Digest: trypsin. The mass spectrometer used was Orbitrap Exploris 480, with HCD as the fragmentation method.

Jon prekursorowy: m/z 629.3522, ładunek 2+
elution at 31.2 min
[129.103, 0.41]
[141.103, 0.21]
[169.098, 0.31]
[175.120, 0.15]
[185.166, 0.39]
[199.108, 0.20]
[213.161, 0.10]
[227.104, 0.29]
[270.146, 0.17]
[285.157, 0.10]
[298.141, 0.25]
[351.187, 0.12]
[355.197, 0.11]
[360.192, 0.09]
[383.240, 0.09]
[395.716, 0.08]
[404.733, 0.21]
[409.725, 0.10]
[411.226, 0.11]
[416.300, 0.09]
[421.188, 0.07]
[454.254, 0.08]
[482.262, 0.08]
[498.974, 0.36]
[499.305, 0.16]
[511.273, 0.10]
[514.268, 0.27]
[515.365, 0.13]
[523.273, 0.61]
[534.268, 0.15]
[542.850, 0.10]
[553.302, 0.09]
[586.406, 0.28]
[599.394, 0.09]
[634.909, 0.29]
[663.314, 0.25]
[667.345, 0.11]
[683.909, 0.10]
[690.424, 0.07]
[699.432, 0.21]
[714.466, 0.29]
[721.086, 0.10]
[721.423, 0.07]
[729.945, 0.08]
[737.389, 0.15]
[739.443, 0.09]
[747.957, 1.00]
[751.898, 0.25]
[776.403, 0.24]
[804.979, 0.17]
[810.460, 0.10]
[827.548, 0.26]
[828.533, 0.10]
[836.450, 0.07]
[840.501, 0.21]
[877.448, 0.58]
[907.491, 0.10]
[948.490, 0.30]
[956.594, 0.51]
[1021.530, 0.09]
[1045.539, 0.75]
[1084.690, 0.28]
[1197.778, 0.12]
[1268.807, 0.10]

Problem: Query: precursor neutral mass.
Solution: The m/z less the proton mass (1.00728), all multiplied by 2, is 1256.690 Da.

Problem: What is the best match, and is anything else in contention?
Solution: VIPATLEIMDR
Match confidence: almost certain
Also possible: n/a

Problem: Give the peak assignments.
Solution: 175.120 y1+; 421.188 y3+; 534.268 y4+; 663.314 y5+; 776.403 y6+; 877.448 y7+; 948.490 y8+; 1045.539 y9+; 523.273 y9++; 213.161 b2+; 514.268 y9-H2O++; 185.166 a2+; 270.146 internal PAT

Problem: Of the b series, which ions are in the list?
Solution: b2.

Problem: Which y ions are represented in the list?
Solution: y1, y3, y4, y5, y6, y7, y8 and y9.